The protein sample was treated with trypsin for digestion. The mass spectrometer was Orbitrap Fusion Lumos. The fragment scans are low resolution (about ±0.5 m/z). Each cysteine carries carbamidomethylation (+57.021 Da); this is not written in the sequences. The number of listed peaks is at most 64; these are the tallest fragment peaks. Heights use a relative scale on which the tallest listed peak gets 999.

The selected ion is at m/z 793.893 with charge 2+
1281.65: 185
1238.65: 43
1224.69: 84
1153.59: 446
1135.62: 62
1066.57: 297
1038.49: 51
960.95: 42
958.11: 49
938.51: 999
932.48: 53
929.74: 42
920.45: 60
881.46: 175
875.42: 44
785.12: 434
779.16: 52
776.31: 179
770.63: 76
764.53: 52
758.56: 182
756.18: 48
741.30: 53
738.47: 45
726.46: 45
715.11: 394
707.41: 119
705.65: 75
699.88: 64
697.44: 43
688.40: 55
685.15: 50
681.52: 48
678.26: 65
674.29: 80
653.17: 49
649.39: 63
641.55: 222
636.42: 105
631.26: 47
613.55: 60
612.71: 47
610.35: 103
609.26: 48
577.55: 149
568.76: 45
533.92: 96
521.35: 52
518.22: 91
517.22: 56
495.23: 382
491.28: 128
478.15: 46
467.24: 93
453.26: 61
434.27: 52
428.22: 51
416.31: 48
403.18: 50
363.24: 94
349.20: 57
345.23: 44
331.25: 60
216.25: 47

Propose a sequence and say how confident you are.
1. ASFGASKGSSASSISSR	very strong, 99%

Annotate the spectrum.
[(331.25, "y3-H2O"), (345.23, "b4-H2O"), (349.20, "y3"), (363.24, "b4"), (416.31, "b5-H2O"), (434.27, "b5"), (467.24, "b11-H2O 2+"), (521.35, "b6"), (533.92, "y11 2+"), (577.55, "y12 2+"), (631.26, "b7-H2O"), (636.42, "y6"), (641.55, "y14 2+"), (649.39, "b7"), (688.40, "b8-H2O"), (707.41, "y7"), (715.11, "y15 2+"), (758.56, "y16 2+"), (776.31, "b9-NH3"), (785.12, "precursor-H2O 2+"), (881.46, "y9"), (920.45, "y10-H2O"), (938.51, "y10"), (1038.49, "b12"), (1066.57, "y11"), (1135.62, "y12-H2O"), (1153.59, "y12"), (1224.69, "y13"), (1238.65, "b14"), (1281.65, "y14")]

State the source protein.
Desmin (DES, A0A6J0THG0), residues 30 to 46.

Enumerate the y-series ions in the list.
y3, y6, y7, y9, y10, y11, y12, y13, y14, y15 and y16.

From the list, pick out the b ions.
b4, b5, b6, b7, b12 and b14.

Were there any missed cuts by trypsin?
Missed sites: 1, after K7.